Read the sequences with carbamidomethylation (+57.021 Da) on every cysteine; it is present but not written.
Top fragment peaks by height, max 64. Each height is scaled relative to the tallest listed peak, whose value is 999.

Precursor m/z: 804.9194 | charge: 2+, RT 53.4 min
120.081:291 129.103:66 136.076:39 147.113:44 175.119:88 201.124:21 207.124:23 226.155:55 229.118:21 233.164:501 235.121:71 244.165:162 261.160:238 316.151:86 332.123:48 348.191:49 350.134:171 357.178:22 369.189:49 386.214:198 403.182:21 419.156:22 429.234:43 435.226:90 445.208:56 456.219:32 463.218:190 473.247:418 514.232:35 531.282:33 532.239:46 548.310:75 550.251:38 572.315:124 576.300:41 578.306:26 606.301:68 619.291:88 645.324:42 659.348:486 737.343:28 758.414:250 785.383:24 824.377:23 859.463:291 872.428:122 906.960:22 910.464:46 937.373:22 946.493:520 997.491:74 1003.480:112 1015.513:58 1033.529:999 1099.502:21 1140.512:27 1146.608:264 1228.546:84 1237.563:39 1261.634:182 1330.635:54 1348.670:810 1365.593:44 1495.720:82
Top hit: IFSDLSSTVSVSPNR
Confidence: 0.99
Modifications: none | Calculated monoisotopic mass: 1607.8155 Da | Explained intensity: 81% | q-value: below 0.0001 | Neutral mass: 1607.824 Da
Explained peaks:
120.08,imm. F
175.12,y1
201.12,internal LS
229.12,internal DL
233.16,a2
261.16,b2
316.15,internal SDL
332.12,internal FSD-18
348.19,b3
350.13,internal FSD
369.19,y3-17
386.21,y3
403.18,internal SDLS
435.23,a4
445.21,b4-18
456.22,y4-17
463.22,b4
473.25,y4
548.31,a5
572.32,y5
576.30,b5
645.32,b6-18
659.35,y6
758.41,y7
859.46,y8
946.49,y9
1015.51,y10-18
1033.53,y10
1146.61,y11
1261.63,y12
1348.67,y13
1495.72,y14

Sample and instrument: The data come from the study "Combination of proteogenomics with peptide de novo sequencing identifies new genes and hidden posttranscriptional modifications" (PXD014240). The sample was obtained from Sordaria macrospora. Experimental condition: strain: R19027 (wild type); genotype: wild type; genome: PRJNA391581; material: mycelium; time: 7 days; medium: BMM liquid medium; method: trypsin digestion, pH 8. The digesting enzyme was trypsin.